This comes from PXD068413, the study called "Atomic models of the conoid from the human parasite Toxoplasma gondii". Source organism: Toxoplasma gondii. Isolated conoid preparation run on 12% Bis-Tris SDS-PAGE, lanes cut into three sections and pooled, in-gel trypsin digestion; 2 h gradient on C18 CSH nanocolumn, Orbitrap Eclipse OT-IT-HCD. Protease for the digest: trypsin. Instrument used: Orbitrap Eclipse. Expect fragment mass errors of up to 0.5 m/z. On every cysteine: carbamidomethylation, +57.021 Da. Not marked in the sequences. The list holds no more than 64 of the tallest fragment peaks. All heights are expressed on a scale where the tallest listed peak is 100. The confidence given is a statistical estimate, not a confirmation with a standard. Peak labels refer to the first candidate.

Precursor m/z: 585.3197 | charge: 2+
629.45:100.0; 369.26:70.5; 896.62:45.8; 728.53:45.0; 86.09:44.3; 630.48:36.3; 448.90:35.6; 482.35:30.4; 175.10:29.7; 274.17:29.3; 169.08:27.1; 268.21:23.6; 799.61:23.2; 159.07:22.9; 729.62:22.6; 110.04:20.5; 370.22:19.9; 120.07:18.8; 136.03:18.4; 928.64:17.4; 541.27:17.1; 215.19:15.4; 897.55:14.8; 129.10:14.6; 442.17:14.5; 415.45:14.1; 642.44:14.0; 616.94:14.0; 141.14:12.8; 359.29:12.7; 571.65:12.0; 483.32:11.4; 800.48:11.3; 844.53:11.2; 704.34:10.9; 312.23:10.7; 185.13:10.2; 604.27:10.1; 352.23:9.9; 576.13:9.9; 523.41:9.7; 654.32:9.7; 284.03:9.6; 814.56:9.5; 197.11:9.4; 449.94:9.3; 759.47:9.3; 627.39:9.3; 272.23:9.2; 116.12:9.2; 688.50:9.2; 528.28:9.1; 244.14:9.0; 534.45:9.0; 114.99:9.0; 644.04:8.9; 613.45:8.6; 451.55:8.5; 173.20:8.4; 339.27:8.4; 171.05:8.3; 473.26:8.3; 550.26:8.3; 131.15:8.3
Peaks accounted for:
y1+ +R	175.10
y2+ +P	272.23
y3+ +P	369.26
y4+ +L	482.35
y5+ +F	629.45
y6+ +V	728.53
y7+ +A	799.61
y8+ +P	896.62
y8++	448.90
b2+ +TG	159.07
b3+ +D	274.17
b5+ +PA	442.17
b6+ +V	541.27
b7+ +F	688.50
y3-NH3+	352.23
b2-H2O+	141.14
a2+	131.15
Imm-L/I	86.09
Imm-F	120.07
y3+ isotope	370.22
y4+ isotope	483.32
y5+ isotope	630.48
y6+ isotope	729.62
y7+ isotope	800.48
y8+ isotope	897.55
Sequence: TGDPAVFLPPR [near certain, 99%]
Chemical formula: C54H84N14O15 | Calculated monoisotopic mass: 1168.6241 Da | Intensity explained: 60% | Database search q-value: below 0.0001 | Protein: Uncharacterized protein (TGME49_314265, S8G2Q6) | Position in protein: 185-195 | Precursor neutral mass: 1168.625 Da | Order not shown by the fragments: T1-G2